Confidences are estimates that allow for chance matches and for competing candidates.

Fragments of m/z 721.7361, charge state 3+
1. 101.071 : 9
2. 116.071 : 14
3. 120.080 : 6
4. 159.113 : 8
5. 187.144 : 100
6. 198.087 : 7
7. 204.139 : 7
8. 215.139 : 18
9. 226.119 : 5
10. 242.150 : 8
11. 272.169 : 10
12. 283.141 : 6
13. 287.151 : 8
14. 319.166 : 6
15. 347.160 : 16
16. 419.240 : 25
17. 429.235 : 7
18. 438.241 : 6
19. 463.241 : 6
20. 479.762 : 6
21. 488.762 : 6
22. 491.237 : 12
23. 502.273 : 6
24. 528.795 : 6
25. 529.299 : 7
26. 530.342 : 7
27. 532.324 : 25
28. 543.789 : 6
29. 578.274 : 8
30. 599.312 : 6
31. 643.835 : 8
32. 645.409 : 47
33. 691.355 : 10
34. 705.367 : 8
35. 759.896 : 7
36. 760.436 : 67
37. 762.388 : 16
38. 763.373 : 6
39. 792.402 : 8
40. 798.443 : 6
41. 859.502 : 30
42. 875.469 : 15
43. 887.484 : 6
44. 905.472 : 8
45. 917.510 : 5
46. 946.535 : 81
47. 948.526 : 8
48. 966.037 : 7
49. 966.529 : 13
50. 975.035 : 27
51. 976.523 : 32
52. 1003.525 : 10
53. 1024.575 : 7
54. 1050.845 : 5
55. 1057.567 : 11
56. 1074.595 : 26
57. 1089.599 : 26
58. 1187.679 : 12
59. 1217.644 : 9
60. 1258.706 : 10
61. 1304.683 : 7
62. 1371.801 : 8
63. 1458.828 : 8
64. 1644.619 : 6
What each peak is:
- imm Q, 101.071
- y1, 116.071
- imm F, 120.080
- a2, 187.144
- b2, 215.139
- int(PQ), 226.119
- int(LQ), 242.150
- y2, 272.169
- int(GPQ), 283.141
- y3, 419.240
- b10-H2O²⁺, 479.762
- b10²⁺, 488.762
- y9-H2O²⁺, 528.795
- y9-H2O²⁺ iso1, 529.299
- int(LLFR), 530.342
- y4, 532.324
- y5, 645.409
- b7, 705.367
- b15²⁺, 759.896
- y6, 760.436
- b8, 792.402
- y14²⁺, 798.443
- y7, 859.502
- b9-H2O, 887.484
- b9, 905.472
- y8, 946.535
- a10, 948.526
- y18-H2O²⁺, 966.037
- y18-NH3²⁺, 966.529
- y18²⁺, 975.035
- b10, 976.523
- b19²⁺, 1024.575
- y9-NH3, 1057.567
- y9, 1074.595
- b11, 1089.599
- y10, 1187.679
- y11, 1258.706
- b13, 1304.683
- y12, 1371.801
- y13, 1458.828
Best match: TLGPQAHSLALQSVDLLFRP
P(correct): 99%
Monoisotopic mass: 2162.1848 Da
Precursor mass error: +0.8 ppm
Intensity explained: 79%
Neutral mass: 2162.186 Da
Stretches of unproven order: T1-L2, G3-A6

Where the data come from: Sample conditions: run type: standard. Fragmentation: HCD. The peptides are synthetic standards.